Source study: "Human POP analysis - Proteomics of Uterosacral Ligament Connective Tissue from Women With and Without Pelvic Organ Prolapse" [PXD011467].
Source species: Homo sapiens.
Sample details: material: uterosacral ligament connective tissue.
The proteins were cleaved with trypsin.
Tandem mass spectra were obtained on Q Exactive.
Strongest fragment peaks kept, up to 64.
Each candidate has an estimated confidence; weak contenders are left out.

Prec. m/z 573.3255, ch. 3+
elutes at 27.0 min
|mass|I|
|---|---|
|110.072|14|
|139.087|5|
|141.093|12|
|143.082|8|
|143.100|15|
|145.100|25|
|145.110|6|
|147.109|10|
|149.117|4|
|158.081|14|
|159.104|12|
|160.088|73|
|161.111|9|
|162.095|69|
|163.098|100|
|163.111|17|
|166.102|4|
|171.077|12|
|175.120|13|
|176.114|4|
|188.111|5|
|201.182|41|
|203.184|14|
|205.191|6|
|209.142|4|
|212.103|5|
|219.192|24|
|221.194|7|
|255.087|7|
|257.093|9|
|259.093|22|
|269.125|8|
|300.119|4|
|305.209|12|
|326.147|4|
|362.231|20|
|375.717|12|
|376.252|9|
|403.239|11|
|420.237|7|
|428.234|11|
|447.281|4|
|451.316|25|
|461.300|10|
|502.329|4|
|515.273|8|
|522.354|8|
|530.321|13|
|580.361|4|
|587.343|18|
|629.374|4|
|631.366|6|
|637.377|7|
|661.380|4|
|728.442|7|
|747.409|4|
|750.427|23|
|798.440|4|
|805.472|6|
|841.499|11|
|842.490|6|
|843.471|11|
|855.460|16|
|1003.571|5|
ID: (+304.21)-GPAGPNGIP(+15.99)GEK(+304.21) [probable]
Molecular formula: C61[13C]14H124N20[15N]2O23 | Precursor error: -4.3 ppm | Intensity explained: 18% | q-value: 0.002 | Protein: Collagen alpha-1(III) chain (COL3A1, P02461) | Protein positions: 492-503 | Taxon: Homo sapiens | Order not shown by the fragments: P2-A3, P5-N6
Fragment ions: 305.209 -> intact tag, 362.231 -> b1, 375.717 -> y4(2+), 451.316 -> y1, 502.329 -> a3, 530.321 -> b3, 580.361 -> y2, 587.343 -> b4, 637.377 -> y3, 750.427 -> y4, 798.440 -> b6, 855.460 -> b7